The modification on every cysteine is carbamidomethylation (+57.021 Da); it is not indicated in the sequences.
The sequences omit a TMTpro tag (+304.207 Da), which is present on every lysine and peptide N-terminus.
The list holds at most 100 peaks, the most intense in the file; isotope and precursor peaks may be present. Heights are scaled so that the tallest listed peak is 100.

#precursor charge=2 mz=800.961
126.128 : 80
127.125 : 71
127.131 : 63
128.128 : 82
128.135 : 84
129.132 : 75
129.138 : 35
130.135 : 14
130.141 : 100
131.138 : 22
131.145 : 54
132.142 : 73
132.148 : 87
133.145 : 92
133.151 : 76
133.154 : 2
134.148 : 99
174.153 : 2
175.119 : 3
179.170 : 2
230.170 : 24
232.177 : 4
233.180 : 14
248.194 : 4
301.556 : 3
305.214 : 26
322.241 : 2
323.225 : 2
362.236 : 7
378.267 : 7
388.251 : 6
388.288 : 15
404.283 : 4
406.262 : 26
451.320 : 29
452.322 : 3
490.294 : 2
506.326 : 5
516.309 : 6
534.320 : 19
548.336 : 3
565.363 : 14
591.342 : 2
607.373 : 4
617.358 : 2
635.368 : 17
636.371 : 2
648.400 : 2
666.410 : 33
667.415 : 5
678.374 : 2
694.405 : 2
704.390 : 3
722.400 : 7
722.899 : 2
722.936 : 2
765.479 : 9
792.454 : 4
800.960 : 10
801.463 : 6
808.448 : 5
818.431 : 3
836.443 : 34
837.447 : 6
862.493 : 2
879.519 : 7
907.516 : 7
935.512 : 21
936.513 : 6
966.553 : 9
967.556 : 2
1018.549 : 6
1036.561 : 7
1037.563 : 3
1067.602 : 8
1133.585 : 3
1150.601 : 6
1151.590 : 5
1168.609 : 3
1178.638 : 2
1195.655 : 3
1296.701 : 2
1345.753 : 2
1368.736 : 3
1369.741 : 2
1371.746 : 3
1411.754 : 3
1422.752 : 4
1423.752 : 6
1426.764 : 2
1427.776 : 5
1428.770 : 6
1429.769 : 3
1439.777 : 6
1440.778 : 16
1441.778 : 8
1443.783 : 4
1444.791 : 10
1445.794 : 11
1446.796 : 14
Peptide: TQTSNVTNK, probability 99%
Mods: only the fixed ones; Share of listed intensity explained: 87%; Protein match: RALY RNA binding protein-like (Ralyl, D3ZW44); Residues: 30-38; Organism: Rattus norvegicus; Precursor neutral mass: 1599.907 Da
Ions assigned:
130.14: reporter
134.15: reporter
133.15: reporter
132.15: reporter
128.14: reporter
128.13: reporter
126.13: reporter
133.15: reporter
129.13: reporter
132.14: reporter
127.13: reporter
127.13: reporter
131.15: reporter
129.14: reporter
836.44: b_5
666.41: y_3
451.32: y_1
406.26: b_1
305.21: cleaved tag
131.14: reporter
935.51: b_6
534.32: b_2
635.37: b_3
130.14: reporter
565.36: y_2
800.96: precursor^2
966.55: y_6
765.48: y_4
1067.60: y_7
378.27: a_1
907.52: a_6
722.40: b_4
1036.56: b_7
879.52: y_5
1150.60: b_8
837.45: b_5 13C
516.31: b_2-H2O
801.46: precursor^2 13C
1018.55: b_7-H2O
936.51: b_6 13C
667.42: y_3 13C
506.33: a_2
808.45: a_5
607.37: a_3
792.45: precursor-NH3^2
1195.66: y_8
704.39: b_4-H2O
818.43: b_5-H2O
548.34: y_2-NH3
1037.56: b_7 13C
452.32: y_1 13C
1133.59: b_8-NH3
648.40: y_3-H2O
694.41: a_4
617.36: b_3-H2O
636.37: b_3 13C
967.56: y_6 13C
1178.64: y_8-NH3
133.15: reporter
862.49: y_5-NH3

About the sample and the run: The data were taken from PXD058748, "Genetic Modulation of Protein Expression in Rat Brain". Source organism: Rattus norvegicus. The proteins had been digested by trypsin. Instrument used: Orbitrap Fusion. Fragmentation used: HCD.